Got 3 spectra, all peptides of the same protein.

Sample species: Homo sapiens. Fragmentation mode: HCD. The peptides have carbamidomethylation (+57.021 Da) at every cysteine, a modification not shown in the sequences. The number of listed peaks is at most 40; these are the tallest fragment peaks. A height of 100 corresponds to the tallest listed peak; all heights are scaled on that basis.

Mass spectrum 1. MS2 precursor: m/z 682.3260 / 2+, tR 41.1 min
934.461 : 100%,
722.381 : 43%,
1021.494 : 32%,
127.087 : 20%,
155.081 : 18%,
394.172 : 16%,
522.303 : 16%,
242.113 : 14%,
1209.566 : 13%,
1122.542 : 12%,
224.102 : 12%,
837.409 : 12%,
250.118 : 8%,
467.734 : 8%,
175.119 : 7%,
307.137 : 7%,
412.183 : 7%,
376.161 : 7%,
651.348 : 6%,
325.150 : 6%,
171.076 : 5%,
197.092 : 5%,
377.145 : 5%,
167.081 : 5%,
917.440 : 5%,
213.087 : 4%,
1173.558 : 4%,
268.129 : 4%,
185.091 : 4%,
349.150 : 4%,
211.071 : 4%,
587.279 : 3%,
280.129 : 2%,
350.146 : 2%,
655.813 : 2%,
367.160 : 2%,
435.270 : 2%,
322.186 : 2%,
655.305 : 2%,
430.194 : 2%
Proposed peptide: GPSTSPDAESLFR (99%)
Annotated peaks: 127.087 (a2); 155.081 (b2); 167.081 (internal PS-H2O); 175.119 (y1); 185.091 (internal PS); 213.087 (internal PD); 224.102 (b3-H2O); 242.113 (b3); 322.186 (y2); 325.150 (b4-H2O); 412.183 (b5-H2O); 430.194 (b5); 435.270 (y3); 467.734 (y8(2+)); 522.303 (y4); 651.348 (y5); 722.381 (y6); 837.409 (y7); 917.440 (y8-NH3); 934.461 (y8); 1021.494 (y9); 1122.542 (y10); 1209.566 (y11)

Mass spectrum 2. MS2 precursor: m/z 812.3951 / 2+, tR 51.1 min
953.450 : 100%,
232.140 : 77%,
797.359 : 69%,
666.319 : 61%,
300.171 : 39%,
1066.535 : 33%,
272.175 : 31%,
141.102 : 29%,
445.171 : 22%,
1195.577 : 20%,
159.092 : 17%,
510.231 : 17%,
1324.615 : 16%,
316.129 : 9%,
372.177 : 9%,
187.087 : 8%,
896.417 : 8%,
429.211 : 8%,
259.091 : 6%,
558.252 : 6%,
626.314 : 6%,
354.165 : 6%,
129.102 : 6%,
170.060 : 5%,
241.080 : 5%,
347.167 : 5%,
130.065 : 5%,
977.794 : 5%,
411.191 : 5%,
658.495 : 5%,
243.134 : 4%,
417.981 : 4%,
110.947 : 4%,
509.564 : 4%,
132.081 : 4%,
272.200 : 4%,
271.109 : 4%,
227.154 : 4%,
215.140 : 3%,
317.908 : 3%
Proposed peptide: IWEELGVMGVYDGR (99%)
Annotated peaks: 159.092 (imm W); 215.140 (internal EL-CO); 232.140 (y2); 241.080 (internal EE-H2O); 243.134 (internal EL); 259.091 (internal EE); 272.175 (a2); 300.171 (b2); 316.129 (internal WE); 347.167 (y3); 354.165 (internal EEL-H2O); 372.177 (internal EEL); 429.211 (b3); 445.171 (internal WEE); 510.231 (y4); 558.252 (b4); 666.319 (y6); 797.359 (y7); 953.450 (y9); 1066.535 (y10); 1195.577 (y11); 1324.615 (y12)

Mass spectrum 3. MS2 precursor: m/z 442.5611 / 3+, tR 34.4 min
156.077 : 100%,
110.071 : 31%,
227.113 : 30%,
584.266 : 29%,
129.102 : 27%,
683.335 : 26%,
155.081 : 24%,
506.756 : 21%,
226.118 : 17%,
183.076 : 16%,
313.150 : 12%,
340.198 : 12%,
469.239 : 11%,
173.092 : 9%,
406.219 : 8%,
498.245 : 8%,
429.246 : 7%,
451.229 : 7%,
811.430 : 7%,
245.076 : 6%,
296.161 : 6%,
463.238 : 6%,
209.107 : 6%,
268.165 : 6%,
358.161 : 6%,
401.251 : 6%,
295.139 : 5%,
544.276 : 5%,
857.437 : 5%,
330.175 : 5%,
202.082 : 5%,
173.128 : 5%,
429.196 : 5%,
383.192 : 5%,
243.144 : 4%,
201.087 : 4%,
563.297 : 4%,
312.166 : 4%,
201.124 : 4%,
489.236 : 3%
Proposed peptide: EALSNKVDELAH (99%)
Annotated peaks: 110.071 (imm H); 156.077 (y1); 173.092 (a2); 173.128 (internal LS-CO); 183.076 (b2-H2O); 201.087 (b2); 201.124 (internal LS); 202.082 (internal SN); 226.118 (y4-H2O(2+)); 227.113 (y2); 243.144 (internal NK); 245.076 (internal DE); 296.161 (b3-H2O); 312.166 (internal SNK-H2O); 330.175 (internal SNK); 340.198 (y3); 358.161 (internal DEL); 383.192 (b4-H2O); 406.219 (y7(2+)); 429.196 (internal DELA); 429.246 (internal SNKV); 451.229 (y4-H2O); 463.238 (y8(2+)); 469.239 (y4); 498.245 (y9-NH3(2+)); 506.756 (y9(2+)); 563.297 (y10(2+)); 584.266 (y5); 683.335 (y6); 811.430 (y7); 857.437 (b8)

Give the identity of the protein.
Melanoma-associated antigen 4 (MAGEA4, P43358).

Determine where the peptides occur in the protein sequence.
GPSTSPDAESLFR (95-107), EALSNKVDELAH (108-119), IWEELGVMGVYDGR (222-235).

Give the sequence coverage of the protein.
Covered residues: 39/317 (12%).